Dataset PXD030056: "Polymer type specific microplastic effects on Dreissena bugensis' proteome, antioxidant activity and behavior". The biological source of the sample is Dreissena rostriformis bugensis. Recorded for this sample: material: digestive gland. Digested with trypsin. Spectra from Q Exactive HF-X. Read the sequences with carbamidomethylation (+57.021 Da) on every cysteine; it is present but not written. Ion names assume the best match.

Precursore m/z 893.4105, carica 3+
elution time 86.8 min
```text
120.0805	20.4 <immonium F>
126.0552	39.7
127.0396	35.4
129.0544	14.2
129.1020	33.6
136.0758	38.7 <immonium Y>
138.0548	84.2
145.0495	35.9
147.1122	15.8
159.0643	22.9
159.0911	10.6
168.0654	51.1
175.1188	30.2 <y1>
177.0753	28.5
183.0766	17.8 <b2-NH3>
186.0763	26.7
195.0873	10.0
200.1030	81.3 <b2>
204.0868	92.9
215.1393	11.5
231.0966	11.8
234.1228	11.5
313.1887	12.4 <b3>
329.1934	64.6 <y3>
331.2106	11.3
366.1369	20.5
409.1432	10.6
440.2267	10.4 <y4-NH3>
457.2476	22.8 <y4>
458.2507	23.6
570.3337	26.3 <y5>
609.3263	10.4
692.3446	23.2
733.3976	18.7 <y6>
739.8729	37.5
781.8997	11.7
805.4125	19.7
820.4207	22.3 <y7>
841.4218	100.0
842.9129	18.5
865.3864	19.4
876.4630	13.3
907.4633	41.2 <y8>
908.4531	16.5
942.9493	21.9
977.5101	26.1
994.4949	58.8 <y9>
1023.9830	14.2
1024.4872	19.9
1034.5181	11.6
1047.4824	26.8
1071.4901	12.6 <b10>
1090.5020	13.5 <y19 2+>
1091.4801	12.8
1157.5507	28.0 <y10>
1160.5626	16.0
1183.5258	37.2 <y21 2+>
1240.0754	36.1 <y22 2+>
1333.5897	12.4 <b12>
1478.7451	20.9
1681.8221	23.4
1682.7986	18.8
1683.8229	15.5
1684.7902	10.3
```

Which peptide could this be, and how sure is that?
  AQIADETRGEFDSTYSSSYLQPGR: very strong

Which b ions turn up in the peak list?
b2, b3, b10 and b12.

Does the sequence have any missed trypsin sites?
1 (after R8).

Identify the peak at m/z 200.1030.
m/z 200.1030 = b2; the first 2 residues (AQ), charge 1+.

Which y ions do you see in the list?
y1, y3, y4, y5, y6, y7, y8, y9, y10, y19, y21 and y22.